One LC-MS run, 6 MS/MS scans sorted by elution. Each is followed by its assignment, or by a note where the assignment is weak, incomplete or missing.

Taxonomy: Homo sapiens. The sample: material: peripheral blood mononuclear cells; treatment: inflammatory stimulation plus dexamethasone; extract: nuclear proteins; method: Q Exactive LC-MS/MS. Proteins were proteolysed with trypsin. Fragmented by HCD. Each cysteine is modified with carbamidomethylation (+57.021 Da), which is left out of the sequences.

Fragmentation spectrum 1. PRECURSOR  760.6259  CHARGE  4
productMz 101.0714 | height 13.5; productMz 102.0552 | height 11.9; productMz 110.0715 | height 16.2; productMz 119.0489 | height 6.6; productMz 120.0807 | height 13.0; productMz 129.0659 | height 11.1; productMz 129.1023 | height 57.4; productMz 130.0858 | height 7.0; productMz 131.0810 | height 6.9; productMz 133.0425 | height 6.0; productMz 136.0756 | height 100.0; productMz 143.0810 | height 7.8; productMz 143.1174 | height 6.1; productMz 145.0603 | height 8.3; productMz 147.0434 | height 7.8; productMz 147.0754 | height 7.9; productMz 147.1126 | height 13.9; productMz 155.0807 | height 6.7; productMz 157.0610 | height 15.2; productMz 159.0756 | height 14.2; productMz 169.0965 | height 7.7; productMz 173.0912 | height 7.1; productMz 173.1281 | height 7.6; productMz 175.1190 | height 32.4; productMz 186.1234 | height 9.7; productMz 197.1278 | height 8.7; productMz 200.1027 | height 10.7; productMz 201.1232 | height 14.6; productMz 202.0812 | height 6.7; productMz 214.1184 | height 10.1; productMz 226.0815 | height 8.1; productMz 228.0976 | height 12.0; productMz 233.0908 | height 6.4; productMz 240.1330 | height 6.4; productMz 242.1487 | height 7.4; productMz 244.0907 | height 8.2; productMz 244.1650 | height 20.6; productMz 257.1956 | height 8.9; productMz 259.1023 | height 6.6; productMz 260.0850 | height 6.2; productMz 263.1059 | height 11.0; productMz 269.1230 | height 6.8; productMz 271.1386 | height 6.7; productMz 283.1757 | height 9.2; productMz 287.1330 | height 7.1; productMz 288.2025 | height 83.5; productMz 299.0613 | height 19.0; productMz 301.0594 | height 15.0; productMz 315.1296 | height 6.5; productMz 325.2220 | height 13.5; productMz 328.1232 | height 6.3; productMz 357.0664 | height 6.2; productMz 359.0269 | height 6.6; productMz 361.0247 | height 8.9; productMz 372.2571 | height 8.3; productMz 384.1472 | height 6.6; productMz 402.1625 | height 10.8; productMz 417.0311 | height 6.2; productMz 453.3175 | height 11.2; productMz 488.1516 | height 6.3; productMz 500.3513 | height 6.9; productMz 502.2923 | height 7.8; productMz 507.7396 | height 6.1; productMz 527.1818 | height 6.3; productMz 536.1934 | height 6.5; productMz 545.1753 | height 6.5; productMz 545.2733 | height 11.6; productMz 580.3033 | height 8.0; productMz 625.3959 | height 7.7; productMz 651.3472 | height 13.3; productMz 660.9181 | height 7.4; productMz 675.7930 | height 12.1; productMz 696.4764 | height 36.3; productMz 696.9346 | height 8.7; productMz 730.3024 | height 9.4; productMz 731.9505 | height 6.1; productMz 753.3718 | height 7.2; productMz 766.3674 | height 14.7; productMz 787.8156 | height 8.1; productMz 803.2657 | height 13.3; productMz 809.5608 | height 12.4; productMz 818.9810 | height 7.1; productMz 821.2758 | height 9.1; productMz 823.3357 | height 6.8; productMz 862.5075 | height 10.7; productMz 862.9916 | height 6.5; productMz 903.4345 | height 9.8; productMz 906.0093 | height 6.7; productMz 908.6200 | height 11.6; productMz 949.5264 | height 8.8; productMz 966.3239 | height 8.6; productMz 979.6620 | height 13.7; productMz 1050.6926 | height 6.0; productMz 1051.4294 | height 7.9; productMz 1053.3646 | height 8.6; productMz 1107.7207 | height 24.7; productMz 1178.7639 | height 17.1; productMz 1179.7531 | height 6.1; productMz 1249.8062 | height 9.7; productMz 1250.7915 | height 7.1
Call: SGGGSCGGGGSYSASSSSSAAAAAGAAVLPVKKPK [99%]
Molecular formula: C125H207N39O47S | Backbone bonds with an ion: 22 of 34 | Species: Homo sapiens | Measured neutral mass: 3038.474 Da
Explained peaks:
- 129.1023: y1-H2O
- 130.0858: y1-NH3
- 133.0425: imm. C(cam)
- 136.0756: imm. Y
- 145.0603: b2
- 147.1126: y1
- 200.1027: int AAG
- 202.0812: b3
- 214.1184: int AAA
- 242.1487: int AAV
- 244.1650: y2
- 259.1023: b4
- 271.1386: int AAAG
- 325.2220: int PVK
- 328.1232: b5-H2O
- 372.2571: y3
- 453.3175: int PVKK
- 488.1516: b6-H2O
- 500.3513: y4
- 545.1753: b7-H2O
- 625.3959: y13++
- 660.9181: y14++
- 696.4764: y6
- 731.9505: y16++
- 803.2657: b11-H2O
- 809.5608: y7
- 818.9810: y18++
- 821.2758: b11
- 862.5075: y19++
- 906.0093: y20++
- 908.6200: y8
- 949.5264: y21++
- 966.3239: b12-H2O
- 979.6620: y9
- 1050.6926: y10
- 1053.3646: b13-H2O
- 1107.7207: y11
- 1178.7639: y12
- 1249.8062: y13

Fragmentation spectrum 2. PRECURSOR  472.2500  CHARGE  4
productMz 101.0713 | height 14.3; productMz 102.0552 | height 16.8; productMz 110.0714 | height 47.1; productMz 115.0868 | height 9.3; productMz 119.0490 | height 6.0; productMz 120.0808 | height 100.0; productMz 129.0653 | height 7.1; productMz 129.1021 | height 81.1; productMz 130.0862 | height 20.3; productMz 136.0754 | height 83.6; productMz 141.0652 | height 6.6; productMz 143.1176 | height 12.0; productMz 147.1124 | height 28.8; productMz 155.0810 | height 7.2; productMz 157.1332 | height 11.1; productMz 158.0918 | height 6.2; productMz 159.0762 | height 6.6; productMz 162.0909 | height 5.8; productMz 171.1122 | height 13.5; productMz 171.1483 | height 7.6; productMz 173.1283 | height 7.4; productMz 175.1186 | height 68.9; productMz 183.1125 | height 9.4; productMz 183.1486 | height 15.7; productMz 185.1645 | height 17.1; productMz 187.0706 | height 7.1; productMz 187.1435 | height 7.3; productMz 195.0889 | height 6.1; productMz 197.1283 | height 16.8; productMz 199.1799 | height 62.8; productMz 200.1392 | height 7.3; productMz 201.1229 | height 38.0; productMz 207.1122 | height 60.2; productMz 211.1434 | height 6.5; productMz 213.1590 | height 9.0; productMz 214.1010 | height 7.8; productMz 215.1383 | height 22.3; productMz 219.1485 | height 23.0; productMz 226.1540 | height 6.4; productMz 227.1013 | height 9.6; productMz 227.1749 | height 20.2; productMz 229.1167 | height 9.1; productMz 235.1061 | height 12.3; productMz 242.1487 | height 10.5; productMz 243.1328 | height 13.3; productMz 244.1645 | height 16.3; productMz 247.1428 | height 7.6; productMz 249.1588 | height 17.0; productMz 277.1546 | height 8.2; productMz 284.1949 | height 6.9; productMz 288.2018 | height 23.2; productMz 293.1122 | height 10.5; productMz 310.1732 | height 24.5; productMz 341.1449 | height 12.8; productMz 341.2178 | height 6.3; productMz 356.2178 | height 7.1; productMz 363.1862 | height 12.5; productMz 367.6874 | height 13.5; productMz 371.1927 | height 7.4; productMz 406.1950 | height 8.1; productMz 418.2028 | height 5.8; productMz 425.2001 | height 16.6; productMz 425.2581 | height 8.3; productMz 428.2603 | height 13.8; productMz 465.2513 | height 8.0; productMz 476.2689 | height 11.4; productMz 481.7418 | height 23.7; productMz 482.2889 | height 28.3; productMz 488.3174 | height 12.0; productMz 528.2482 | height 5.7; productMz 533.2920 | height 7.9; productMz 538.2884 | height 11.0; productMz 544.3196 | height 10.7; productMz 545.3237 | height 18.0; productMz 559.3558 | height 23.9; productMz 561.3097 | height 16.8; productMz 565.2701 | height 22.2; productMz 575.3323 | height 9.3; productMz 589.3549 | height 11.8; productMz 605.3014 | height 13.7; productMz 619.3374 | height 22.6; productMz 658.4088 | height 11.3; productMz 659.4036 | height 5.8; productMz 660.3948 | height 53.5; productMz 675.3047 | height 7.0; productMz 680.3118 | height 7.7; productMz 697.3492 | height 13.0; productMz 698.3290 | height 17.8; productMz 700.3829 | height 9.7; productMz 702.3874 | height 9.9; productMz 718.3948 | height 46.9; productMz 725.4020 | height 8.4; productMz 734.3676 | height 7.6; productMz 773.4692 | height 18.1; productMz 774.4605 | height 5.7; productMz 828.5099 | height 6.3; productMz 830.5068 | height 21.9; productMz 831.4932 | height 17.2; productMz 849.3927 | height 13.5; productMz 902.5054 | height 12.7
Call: DLKPEN(deam)ILLDDHGHIR [98%]
Molecular formula: C82H132N24O27 | Backbone bonds with an ion: 10 of 15 | Species: Homo sapiens | Measured neutral mass: 1884.971 Da
Explained peaks:
- 102.0552: imm. E
- 110.0714: imm. H
- 158.0918: y1-NH3
- 175.1186: y1
- 201.1229: a2
- 229.1167: b2
- 288.2018: y2
- 310.1732: y5++
- 367.6874: y6++
- 425.2001: y7++
- 425.2581: y3
- 465.2513: y4-NH3
- 481.7418: y8++
- 538.2884: y9++
- 619.3374: y5
- 698.3290: b6
- 734.3676: y6
- 849.3927: y7

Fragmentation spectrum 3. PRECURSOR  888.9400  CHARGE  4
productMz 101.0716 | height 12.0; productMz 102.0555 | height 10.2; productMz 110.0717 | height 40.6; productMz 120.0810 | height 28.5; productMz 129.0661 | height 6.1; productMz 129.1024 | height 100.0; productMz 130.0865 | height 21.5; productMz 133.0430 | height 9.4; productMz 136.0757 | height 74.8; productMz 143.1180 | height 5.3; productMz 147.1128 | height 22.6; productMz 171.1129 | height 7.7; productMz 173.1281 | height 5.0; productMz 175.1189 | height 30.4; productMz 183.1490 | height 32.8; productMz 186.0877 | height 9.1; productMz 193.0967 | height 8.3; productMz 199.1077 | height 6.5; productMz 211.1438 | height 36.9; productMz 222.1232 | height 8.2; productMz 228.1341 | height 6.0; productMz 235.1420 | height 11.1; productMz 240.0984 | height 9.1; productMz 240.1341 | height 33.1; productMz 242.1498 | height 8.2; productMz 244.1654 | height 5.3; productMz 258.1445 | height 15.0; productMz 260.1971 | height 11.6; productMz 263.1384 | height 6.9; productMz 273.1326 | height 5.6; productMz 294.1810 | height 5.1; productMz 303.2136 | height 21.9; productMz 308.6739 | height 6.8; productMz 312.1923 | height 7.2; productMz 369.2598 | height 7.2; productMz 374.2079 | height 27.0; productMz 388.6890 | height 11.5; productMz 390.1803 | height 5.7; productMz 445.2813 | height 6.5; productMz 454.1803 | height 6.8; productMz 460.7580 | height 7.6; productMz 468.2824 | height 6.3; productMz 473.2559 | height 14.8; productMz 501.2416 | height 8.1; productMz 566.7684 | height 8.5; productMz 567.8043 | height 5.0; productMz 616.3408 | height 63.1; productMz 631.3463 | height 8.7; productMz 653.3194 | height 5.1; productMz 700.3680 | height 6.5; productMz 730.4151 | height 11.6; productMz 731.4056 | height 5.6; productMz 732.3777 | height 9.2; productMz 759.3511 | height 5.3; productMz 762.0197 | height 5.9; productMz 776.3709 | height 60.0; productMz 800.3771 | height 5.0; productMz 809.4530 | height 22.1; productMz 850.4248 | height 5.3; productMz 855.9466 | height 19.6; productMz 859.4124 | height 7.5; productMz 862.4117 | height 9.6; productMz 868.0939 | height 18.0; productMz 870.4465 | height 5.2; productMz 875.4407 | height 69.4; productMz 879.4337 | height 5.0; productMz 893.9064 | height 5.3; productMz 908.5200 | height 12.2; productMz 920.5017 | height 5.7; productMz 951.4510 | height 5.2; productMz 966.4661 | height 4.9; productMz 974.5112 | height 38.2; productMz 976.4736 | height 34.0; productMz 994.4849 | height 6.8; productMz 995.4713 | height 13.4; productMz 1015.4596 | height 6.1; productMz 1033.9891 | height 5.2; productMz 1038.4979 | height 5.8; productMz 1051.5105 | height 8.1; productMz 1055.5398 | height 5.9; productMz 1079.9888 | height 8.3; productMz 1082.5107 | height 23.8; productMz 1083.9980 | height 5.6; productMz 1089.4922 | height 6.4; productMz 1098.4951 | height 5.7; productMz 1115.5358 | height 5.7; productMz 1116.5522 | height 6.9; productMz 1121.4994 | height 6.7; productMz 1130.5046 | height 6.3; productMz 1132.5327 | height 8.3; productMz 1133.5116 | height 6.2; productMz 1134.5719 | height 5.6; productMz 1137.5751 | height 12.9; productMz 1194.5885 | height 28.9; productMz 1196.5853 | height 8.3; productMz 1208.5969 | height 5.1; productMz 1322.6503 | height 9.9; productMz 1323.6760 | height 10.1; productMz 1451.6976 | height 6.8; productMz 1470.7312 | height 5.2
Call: KEPLYVGVDDDKANATVDGLEQGYVVCPSEKR isolated at M+1 [75%]; alternatively KEPLYVGVDDDKAN(deam)ATVDGLEQGYVVCPSEKR [15%]
Species: Homo sapiens | Measured neutral mass: 3551.731 Da (M+1 peak)
Explained peaks, taking the likeliest candidate:
- 101.0716: imm. Q
- 102.0555: imm. E
- 133.0430: imm. C(cam)
- 136.0757: imm. Y
- 175.1189: y1
- 240.1341: b2-H2O
- 258.1445: b2
- 303.2136: y2
- 308.6739: y5++
- 374.2079: int PLY
- 388.6890: y6++
- 468.2824: b4
- 616.3408: y5
- 631.3463: b5
- 653.3194: y11-NH3++
- 730.4151: b6
- 759.3511: y6-NH3
- 776.3709: y6
- 875.4407: y7
- 974.5112: y8
- 994.4849: b19++
- 1115.5358: b21++
- 1116.5522: b10
- 1137.5751: y9
- 1194.5885: y10
- 1322.6503: y11
- 1451.6976: y12

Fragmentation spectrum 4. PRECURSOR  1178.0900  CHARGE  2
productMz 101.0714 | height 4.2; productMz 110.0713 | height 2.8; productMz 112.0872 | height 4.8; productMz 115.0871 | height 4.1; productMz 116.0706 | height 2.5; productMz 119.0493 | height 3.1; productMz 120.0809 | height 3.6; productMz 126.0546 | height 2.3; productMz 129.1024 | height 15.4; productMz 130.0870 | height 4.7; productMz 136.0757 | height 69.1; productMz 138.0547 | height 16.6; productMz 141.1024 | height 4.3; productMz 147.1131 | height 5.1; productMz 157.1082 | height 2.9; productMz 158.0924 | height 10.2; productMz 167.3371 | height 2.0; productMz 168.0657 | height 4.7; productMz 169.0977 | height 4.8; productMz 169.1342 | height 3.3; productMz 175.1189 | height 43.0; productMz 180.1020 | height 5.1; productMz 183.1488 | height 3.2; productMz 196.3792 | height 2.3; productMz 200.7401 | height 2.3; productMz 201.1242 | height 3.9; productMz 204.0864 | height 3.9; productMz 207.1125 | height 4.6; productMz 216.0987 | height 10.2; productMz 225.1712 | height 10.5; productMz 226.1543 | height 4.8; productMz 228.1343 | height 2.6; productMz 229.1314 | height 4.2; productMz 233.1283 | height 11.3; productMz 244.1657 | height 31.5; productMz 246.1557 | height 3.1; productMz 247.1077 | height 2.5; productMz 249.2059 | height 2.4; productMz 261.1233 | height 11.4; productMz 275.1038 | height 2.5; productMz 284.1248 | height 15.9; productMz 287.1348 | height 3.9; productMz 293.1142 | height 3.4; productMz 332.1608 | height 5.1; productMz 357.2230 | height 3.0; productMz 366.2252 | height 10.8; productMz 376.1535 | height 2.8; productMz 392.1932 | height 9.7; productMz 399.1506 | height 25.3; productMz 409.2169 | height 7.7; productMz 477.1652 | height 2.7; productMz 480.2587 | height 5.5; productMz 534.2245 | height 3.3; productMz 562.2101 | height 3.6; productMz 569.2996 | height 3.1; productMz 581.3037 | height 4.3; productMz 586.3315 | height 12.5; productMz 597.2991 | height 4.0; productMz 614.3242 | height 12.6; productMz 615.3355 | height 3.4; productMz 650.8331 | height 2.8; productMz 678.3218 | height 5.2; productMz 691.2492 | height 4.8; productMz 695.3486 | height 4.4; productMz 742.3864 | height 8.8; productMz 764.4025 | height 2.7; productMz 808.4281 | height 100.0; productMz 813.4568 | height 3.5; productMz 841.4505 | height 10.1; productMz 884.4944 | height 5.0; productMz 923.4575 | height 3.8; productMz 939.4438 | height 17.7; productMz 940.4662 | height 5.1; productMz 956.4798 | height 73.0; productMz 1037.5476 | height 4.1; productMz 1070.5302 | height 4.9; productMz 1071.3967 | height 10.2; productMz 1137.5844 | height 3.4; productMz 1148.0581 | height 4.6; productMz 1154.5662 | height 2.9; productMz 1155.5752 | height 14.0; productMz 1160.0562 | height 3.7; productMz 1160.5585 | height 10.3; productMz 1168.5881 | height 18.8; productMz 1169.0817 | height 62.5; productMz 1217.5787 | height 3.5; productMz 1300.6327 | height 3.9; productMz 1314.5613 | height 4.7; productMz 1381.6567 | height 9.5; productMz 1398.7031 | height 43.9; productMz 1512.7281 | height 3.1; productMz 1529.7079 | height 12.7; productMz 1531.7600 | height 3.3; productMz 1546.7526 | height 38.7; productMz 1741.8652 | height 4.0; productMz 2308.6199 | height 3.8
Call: RLSQEQVDNFTLDINTAYAR isolated at M+1 [90%]
Molecular formula: C101H160N30O35 | Backbone bonds with an ion: 15 of 19 | Species: Homo sapiens | Measured neutral mass: 2354.165 Da (M+1 peak)
Explained peaks:
- 101.0714: imm. Q
- 112.0872: imm. R-NH3
- 120.0809: imm. F
- 136.0757: imm. Y
- 157.1082: y1-H2O
- 158.0924: y1-NH3
- 175.1189: y1
- 201.1242: int LS
- 216.0987: int SQ
- 228.1343: int QV
- 229.1314: y2-NH3
- 246.1557: y2
- 287.1348: int NTA
- 357.2230: b3
- 392.1932: y3-NH3
- 409.2169: y3
- 480.2587: y4
- 569.2996: y10++
- 581.3037: y5
- 586.3315: a5
- 597.2991: b5-NH3
- 614.3242: b5
- 678.3218: y6-NH3
- 695.3486: y6
- 742.3864: b6
- 808.4281: y7
- 813.4568: a7
- 841.4505: b7
- 923.4575: y8
- 939.4438: b8-NH3
- 956.4798: b8
- 1070.5302: b9
- 1137.5844: y10
- 1168.5881: precursor-H2O++
- 1169.0817: precursor-NH3++
- 1217.5787: b10
- 1300.6327: b11-H2O
- 1381.6567: y12-NH3
- 1398.7031: y12
- 1529.7079: b13-NH3
- 1546.7526: b13

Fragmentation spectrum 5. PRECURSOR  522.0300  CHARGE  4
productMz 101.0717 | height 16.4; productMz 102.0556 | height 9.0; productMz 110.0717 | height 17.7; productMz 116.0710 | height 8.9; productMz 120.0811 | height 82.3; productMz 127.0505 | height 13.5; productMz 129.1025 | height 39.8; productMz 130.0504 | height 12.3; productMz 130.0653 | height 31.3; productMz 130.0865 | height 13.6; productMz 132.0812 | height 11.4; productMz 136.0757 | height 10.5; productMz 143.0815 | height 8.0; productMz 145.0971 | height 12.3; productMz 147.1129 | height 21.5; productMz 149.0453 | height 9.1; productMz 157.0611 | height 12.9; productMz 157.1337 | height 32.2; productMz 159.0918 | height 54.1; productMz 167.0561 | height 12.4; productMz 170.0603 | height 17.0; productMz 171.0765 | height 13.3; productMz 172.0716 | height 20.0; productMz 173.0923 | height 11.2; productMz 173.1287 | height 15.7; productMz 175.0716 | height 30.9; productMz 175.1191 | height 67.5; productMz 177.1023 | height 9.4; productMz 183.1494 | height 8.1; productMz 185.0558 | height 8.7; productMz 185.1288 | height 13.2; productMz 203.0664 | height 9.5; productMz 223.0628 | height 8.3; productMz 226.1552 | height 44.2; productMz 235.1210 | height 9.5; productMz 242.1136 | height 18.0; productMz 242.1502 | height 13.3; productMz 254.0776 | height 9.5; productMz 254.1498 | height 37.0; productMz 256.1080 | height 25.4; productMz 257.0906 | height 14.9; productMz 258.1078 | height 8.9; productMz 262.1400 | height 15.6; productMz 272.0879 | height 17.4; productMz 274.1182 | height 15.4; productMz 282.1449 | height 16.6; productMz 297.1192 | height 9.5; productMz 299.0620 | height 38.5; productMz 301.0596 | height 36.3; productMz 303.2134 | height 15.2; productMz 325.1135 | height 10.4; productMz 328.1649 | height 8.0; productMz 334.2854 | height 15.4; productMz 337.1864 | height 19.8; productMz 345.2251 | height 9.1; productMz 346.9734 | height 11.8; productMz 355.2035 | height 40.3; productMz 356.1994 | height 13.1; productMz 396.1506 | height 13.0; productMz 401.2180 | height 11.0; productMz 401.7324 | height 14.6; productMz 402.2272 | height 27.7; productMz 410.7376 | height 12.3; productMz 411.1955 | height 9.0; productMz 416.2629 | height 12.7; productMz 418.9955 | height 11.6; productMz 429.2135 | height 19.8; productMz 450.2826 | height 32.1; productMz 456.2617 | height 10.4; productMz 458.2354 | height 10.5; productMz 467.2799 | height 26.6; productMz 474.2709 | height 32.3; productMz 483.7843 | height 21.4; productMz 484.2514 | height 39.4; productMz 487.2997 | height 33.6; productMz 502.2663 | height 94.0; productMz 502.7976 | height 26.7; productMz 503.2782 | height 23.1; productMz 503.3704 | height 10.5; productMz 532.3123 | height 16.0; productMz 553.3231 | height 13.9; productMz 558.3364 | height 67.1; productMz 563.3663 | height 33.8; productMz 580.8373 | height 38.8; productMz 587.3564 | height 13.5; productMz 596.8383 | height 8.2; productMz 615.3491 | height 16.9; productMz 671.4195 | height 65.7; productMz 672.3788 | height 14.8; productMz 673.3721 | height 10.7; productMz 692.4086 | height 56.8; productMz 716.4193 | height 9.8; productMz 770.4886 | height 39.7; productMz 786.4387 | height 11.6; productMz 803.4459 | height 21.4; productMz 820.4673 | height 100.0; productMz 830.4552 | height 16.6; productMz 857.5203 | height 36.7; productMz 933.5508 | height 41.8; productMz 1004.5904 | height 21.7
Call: (carb)-M(ox)AVTFIGNSTAIQELFKR [90%]
Molecular formula: C92H149N25O28S | Backbone bonds with an ion: 10 of 17 | Species: Homo sapiens | Measured neutral mass: 2084.091 Da
Explained peaks:
- 101.0717: imm. Q
- 102.0556: imm. E
- 120.0811: imm. F
- 175.1191: y1
- 303.2134: y2
- 401.7324: y6-H2O++
- 402.2272: y6-NH3++
- 410.7376: y6++
- 450.2826: y3
- 467.2799: y7++
- 502.7976: y8++
- 553.3231: y9++
- 563.3663: y4
- 596.8383: y10++
- 692.4086: y5
- 803.4459: y6-NH3
- 820.4673: y6
- 933.5508: y7
- 1004.5904: y8

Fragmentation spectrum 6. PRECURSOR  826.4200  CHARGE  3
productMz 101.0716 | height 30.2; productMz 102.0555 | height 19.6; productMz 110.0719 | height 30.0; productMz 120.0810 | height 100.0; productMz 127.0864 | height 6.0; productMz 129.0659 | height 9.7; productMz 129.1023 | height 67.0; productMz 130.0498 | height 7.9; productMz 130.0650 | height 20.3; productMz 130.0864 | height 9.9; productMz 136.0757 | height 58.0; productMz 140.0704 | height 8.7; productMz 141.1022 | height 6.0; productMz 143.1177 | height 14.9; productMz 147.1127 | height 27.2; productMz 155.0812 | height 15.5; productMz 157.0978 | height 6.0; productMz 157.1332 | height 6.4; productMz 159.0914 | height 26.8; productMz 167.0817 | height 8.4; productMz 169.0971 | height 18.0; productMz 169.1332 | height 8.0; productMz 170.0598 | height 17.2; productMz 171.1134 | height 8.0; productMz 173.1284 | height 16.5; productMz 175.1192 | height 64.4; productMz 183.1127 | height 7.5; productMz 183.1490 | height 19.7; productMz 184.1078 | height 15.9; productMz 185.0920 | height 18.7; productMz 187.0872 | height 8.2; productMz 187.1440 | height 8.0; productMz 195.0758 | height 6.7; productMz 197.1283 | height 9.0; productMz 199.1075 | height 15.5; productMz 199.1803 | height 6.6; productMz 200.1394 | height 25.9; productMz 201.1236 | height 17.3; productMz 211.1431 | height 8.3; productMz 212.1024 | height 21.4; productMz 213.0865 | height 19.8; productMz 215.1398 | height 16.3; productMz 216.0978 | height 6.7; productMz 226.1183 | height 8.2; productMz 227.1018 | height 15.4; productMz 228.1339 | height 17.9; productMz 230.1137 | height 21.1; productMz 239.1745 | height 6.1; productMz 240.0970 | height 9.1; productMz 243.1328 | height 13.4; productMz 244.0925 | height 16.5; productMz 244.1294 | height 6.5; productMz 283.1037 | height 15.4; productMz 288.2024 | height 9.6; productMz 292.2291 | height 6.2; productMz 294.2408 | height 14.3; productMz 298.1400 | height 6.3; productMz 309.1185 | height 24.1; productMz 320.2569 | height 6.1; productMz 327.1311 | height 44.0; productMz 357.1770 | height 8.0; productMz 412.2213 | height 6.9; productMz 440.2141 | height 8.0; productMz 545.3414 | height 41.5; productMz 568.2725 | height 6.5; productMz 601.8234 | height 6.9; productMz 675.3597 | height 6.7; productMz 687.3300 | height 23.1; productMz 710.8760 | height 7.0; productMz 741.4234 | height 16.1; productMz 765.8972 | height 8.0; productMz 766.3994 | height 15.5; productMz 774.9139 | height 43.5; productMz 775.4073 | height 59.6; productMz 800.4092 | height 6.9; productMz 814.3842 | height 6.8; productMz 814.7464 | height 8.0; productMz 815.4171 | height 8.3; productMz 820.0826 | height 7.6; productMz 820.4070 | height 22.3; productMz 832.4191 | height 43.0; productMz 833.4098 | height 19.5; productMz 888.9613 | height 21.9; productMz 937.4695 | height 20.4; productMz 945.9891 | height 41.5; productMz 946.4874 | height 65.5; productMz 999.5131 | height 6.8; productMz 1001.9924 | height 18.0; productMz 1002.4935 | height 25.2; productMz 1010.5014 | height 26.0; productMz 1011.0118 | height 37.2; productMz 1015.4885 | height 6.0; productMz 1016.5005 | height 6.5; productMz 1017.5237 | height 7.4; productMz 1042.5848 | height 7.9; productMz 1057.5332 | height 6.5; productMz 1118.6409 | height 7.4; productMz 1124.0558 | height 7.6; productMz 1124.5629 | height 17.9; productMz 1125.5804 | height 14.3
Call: QTNLENLDQAFSVAERDLGVTR isolated at M+1 [85%]
Molecular formula: C104H170N32O38 | Backbone bonds with an ion: 11 of 21 | Species: Homo sapiens | Measured neutral mass: 2476.238 Da (M+1 peak)
Explained peaks:
- 101.0716: a1
- 102.0555: imm. E
- 120.0810: imm. F
- 175.1192: y1
- 212.1024: b2-H2O
- 213.0865: b2-NH3
- 230.1137: b2
- 327.1311: b3-NH3
- 357.1770: int NLE
- 440.2141: b4-NH3
- 545.3414: y5
- 568.2725: b5-H2O
- 601.8234: y11++
- 675.3597: y12++
- 710.8760: y13++
- 765.8972: y14-H2O++
- 766.3994: y14-NH3++
- 774.9139: y14++
- 820.0826: precursor-H2O+++
- 820.4070: precursor-NH3+++
- 832.4191: y15++
- 888.9613: y16++
- 937.4695: y17-NH3++
- 945.9891: y17++
- 946.4874: y17++ M+1
- 999.5131: y9-NH3
- 1001.9924: y18-NH3++
- 1002.4935: y18-NH3++ M+1
- 1010.5014: y18++
- 1011.0118: y18++ M+1
- 1124.0558: y20++
- 1124.5629: y20++ M+1